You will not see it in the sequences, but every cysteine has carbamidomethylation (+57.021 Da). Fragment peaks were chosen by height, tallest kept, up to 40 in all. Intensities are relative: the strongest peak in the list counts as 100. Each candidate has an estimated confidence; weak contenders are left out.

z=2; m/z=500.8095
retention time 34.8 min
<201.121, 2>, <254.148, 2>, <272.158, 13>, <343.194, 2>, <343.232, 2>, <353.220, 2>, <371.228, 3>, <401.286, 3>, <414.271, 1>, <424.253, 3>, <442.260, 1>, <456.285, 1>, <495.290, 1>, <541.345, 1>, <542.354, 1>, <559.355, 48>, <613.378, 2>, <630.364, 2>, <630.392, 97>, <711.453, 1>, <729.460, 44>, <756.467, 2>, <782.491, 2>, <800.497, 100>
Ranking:
1. SIAVAGTILR - 99%
Modifications: none
Chemical formula: C44H81N13O13
Error: -3.2 ppm
Explained intensity: 97%
Backbone bonds with an ion: 5 of 9
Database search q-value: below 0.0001
Protein match: NADH-quinone oxidoreductase subunit F (nuoF, A0A0H3C9B9)
Protein positions: 217-226
Neutral mass: 999.604 Da
Termini: one end was not made by the enzyme
Order not fixed by the main ion series: S1-I2, G6-T7, I8-R10
Peak identities:
| m/z | ion |
|---|---|
| 201.12 | b2 |
| 254.15 | b3-H2O |
| 272.16 | b3 |
| 343.19 | internal AGTI |
| 343.23 | a4 |
| 353.22 | b4-H2O |
| 371.23 | b4 |
| 401.29 | y3 |
| 414.27 | a5 |
| 424.25 | b5-H2O |
| 442.26 | b5 |
| 541.35 | y5-H2O |
| 559.36 | y5 |
| 630.39 | y6 |
| 711.45 | y7-H2O |
| 729.46 | y7 |
| 782.49 | y8-H2O |
| 800.50 | y8 |

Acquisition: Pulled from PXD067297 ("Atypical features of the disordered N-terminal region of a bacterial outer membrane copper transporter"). The sample was sourced from Caulobacter vibrioides NA1000. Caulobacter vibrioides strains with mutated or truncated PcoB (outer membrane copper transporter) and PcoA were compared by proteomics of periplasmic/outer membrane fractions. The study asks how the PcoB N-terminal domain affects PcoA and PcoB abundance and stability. Proteins were proteolysed with trypsin. Instrument = timsTOF Pro.